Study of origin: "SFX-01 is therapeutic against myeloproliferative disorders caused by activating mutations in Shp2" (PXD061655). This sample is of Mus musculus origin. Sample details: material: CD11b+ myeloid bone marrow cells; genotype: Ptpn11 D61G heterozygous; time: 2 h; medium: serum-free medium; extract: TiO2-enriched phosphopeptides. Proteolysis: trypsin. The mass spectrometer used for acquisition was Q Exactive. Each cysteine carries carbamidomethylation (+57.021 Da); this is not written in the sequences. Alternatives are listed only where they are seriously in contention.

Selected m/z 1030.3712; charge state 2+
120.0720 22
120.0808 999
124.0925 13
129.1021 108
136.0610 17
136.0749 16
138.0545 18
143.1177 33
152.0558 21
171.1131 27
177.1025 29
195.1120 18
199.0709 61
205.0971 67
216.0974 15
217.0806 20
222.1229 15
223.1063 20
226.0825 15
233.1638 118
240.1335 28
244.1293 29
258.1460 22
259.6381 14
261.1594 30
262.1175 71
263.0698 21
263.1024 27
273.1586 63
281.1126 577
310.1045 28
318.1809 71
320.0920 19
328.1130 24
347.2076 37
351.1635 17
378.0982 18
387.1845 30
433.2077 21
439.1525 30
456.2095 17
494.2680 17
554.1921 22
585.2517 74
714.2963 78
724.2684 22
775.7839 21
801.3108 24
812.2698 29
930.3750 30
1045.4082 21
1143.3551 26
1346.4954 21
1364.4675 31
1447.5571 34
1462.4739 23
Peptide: KEES(ph)EESEDDM(ox)GFGLFD
Reliability: high
Next best: none found
Mods: phosphorylation on S4 and oxidation on M11
Chemical formula: C82H119N18O40PS
Calculated mass: 2058.7289 Da
Explained intensity: 80%
Source protein: Large ribosomal subunit protein P1 (Rplp1, P47955)
Position in protein: 98-114
Taxon: Mus musculus
Observed mass: 2058.728 Da
Residues the ladder does not order: K1-E2, S7-D9, D10-G12, F13-L15, F16-D17
What each peak is:
120.0720 22 ?
120.0808 999 imm(F)
124.0925 13 ?
129.1021 108 ?
136.0610 17 ?
136.0749 16 ?
138.0545 18 ?
143.1177 33 GL-28 internal
152.0558 21 ?
171.1131 27 GL internal
177.1025 29 GF-28 internal
195.1120 18 ?
199.0709 61 ES-18 internal
205.0971 67 GF internal
216.0974 15 ?
217.0806 20 ES internal
222.1229 15 ?
223.1063 20 ?
226.0825 15 ?
233.1638 118 LF-28 internal
240.1335 28 b2-18
244.1293 29 ?
258.1460 22 b2
259.6381 14 ?
261.1594 30 LF internal
262.1175 71 GFG internal
263.0698 21 DM(ox) internal
263.1024 27 y2-18
273.1586 63 ?
281.1126 577 y2
310.1045 28 ?
318.1809 71 FGL internal
320.0920 19 DM(ox)G internal
328.1130 24 ?
347.2076 37 ?
351.1635 17 ?
378.0982 18 DDM(ox) internal
387.1845 30 b3
433.2077 21 y4-18
439.1525 30 ?
456.2095 17 b4-98
494.2680 17 ?
554.1921 22 b4
585.2517 74 b5-98
714.2963 78 b6-98
724.2684 22 ?
775.7839 21 ?
801.3108 24 b7-98
812.2698 29 b6
930.3750 30 b8-98
1045.4082 21 b9-98
1143.3551 26 b9
1346.4954 21 ?
1364.4675 31 b12-98
1447.5571 34 ?
1462.4739 23 b12